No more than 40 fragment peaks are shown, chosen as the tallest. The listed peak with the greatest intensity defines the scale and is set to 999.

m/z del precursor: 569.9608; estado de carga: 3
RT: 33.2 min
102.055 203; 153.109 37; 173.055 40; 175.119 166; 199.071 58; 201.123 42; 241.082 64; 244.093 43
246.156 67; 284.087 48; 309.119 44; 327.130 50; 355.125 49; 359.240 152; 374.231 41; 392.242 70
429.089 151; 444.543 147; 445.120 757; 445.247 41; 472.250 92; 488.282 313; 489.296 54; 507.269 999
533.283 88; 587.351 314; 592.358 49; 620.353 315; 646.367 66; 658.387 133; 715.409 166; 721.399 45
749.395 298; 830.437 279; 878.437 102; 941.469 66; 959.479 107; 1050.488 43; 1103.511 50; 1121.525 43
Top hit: (itraq8)-SDIEEN(deam)GAVEIAR
Match confidence: confident, 99%
Calculated monoisotopic mass: 1706.8630 Da
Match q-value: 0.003
Measured neutral mass: 1706.861 Da
Peak assignments:
| m/z | ion |
|---|---|
| 175.119 | y1 |
| 246.156 | y2 |
| 359.240 | y3 |
| 488.282 | y4 |
| 587.351 | y5 |
| 658.387 | y6 |
| 715.409 | y7 |
| 830.437 | y8 |
| 959.479 | y9 |
| 392.242 | b1 |
| 507.269 | b2 |
| 620.353 | b3 |
| 749.395 | b4 |
| 878.437 | b5 |
| 1050.488 | b7 |
| 1121.525 | b8 |
| 941.469 | y9-H2O |
| 1103.511 | b8-H2O |
| 592.358 | a3 |
| 721.399 | a4 |
| 173.055 | internal-N(deam)G |
| 244.093 | internal-N(deam)GA |
| 102.055 | Imm-E |

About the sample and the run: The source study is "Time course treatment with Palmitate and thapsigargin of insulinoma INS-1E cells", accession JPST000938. Biological source: Rattus rattus. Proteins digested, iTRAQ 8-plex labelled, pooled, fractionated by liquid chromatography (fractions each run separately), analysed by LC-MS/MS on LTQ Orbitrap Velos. The sample: material: INS-1E insulinoma cells; strain: INS-1E. The proteins had been digested by trypsin. The mass spectrometer used was LTQ Orbitrap Velos, with HCD as the fragmentation method.